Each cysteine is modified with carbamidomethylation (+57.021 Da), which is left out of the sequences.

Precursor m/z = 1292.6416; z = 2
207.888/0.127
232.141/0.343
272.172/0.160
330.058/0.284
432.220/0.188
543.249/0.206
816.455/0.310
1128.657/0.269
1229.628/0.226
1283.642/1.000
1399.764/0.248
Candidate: ERQEQQEQEAAELQAVTAIAEGR (prob. 90%)
Molecular formula: C105H174N34O42
Precursor error: +6.3 ppm
Bond coverage: 6 of 22
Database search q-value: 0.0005
From protein: DNA-directed RNA polymerase subunit omega (rpoZ, A6TFP8)
Residues: 68-90
Protein's organism: Klebsiella pneumoniae
Order taken from the database: E1-E4, Q5-E9, A10-E12, L13-A15, V16-I19, A20-E21, G22-R23
Annotated peaks: 232.141 [y2], 432.220 [y4], 543.249 [b4], 816.455 [y8], 1128.657 [y11], 1283.642 [precursor-H2O++], 1399.764 [y14]

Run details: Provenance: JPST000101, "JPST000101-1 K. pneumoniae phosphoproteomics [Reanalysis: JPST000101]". The sample was taken from Klebsiella pneumoniae. Recorded for this sample: extract: phosphopeptide enrichment. Protease for the digest: trypsin. Tandem mass spectra were obtained on TripleTOF 5600.